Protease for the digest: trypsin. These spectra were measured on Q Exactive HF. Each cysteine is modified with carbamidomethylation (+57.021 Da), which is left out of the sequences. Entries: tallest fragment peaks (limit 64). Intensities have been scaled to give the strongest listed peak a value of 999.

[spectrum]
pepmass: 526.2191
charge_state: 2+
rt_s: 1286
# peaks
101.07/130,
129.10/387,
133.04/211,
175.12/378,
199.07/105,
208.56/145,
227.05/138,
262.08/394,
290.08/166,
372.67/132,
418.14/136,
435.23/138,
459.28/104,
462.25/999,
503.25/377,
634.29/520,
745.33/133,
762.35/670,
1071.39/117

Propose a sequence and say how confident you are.
CEQMAQER, secure, 99%

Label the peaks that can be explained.
101.07 Q immonium | 133.04 a1 | 175.12 y1 | 262.08 a2 | 290.08 b2 | 372.67 y6-18^2 | 418.14 b3 | 503.25 y4 | 634.29 y5 | 745.33 y6-17 | 762.35 y6

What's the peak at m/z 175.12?
What appears at m/z 175.12 is y1, namely the last residue (R), charge 1+.